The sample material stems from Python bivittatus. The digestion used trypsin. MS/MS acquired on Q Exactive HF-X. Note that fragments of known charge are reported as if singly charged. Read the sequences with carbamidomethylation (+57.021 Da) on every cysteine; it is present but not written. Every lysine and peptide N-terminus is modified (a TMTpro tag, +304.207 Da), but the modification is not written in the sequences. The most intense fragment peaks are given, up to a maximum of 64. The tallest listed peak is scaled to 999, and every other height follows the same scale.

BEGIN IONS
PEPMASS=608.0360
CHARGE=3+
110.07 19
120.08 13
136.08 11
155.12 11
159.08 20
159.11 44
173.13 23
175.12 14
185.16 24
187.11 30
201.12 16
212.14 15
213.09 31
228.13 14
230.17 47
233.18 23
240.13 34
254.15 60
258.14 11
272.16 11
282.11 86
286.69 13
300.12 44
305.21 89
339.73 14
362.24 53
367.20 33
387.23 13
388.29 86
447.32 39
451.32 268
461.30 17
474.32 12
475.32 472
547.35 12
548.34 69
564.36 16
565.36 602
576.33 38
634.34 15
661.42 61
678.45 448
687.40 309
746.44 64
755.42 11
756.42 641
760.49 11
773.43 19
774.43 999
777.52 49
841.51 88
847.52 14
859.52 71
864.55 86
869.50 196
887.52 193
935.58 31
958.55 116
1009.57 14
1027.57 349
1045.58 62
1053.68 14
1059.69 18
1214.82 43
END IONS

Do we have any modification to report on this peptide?
None.

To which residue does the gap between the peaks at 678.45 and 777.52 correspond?
A residue mass of 99.07, that of valine (V), matches the observed gap of 99.07.

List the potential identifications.
GLPDSIASVLNK
Confidence: 99%

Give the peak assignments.
| m/z | ion |
|---|---|
| 451.32 | y1+ |
| 565.36 | y2+ |
| 678.45 | y3+ |
| 339.73 | y3++ |
| 777.52 | y4+ |
| 864.55 | y5+ |
| 935.58 | y6+ |
| 362.24 | b1+ |
| 475.32 | b2+ |
| 687.40 | b4+ |
| 774.43 | b5+ |
| 887.52 | b6+ |
| 958.55 | b7+ |
| 1045.58 | b8+ |
| 547.35 | y2-H2O+ |
| 548.34 | y2-NH3+ |
| 661.42 | y3-NH3+ |
| 760.49 | y4-NH3+ |
| 847.52 | y5-NH3+ |
| 756.42 | b5-H2O+ |
| 869.50 | b6-H2O+ |
| 1027.57 | b8-H2O+ |
| 447.32 | a2+ |
| 746.44 | a5+ |
| 859.52 | a6+ |
| 159.08 | internal AS |
| 159.11 | internal SV-CO |
| 173.13 | internal SI-CO |
| 187.11 | internal SV |
| 201.12 | internal SI |
| 213.09 | internal PD |
| 228.13 | internal LN |
| 240.13 | internal ASV-H2O |
| 254.15 | internal SIA-H2O |
| 258.14 | internal ASV |
| 272.16 | internal SIA |
| 282.11 | internal PDS-H2O |
| 300.12 | internal PDS |
| 305.21 | whole tag |